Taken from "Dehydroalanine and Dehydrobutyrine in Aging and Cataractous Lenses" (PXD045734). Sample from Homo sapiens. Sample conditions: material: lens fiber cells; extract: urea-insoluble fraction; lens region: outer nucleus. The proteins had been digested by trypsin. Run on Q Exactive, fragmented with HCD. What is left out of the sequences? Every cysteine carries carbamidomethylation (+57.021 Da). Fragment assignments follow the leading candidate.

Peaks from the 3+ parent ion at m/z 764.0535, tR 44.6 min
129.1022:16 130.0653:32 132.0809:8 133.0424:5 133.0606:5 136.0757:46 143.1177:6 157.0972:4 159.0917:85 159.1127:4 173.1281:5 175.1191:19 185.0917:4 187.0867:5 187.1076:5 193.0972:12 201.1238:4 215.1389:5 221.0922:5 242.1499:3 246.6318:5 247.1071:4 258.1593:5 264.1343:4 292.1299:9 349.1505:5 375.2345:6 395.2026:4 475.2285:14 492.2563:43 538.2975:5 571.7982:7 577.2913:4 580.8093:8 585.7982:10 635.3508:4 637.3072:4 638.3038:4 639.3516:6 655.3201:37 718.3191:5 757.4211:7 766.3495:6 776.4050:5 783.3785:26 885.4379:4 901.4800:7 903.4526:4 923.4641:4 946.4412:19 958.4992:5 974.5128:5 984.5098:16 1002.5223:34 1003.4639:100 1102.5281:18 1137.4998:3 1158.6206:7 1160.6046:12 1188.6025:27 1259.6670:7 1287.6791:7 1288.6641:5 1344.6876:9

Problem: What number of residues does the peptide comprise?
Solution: Residues: 20.

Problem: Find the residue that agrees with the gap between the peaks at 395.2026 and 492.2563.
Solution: Gap 97.0537: proline (P), residue mass 97.0528.

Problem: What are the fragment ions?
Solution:
129.1022	internal VG-CO
136.0757	Y immonium
157.0972	internal VG
159.0917	W immonium
159.1127	a2
175.1191	y1
187.1076	b2
193.0972	internal GY-CO
221.0922	internal GY
246.6318	y4++
264.1343	internal YQ-CO
292.1299	internal YQ
349.1505	internal GYQ
395.2026	y3
475.2285	y4-NH3
492.2563	y4
585.7982	b11-H2O++
655.3201	y5
757.4211	b7
766.3495	y6-NH3
783.3785	y6
901.4800	b9
946.4412	y7
984.5098	b10-H2O
1002.5223	b10
1003.4639	y8
1102.5281	y9
1160.6046	a11
1188.6025	b11
1259.6670	a12
1287.6791	b12
1344.6876	b13

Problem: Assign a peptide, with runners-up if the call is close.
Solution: VSSVRVQ(deam)SGTWVGYQYPGYR, 95%

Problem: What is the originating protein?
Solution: Beta-crystallin B2 (CRYBB2, P43320), residues 141 to 160.

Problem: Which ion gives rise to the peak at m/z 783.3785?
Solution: Peak m/z 783.3785 -> y6: the last 6 residues (QYPGYR), charge 1+.

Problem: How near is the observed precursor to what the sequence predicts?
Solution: theoretical_mz=764.0466; error=+9.1 ppm.

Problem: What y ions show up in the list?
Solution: y1, y3, y4, y5, y6, y7, y8 and y9.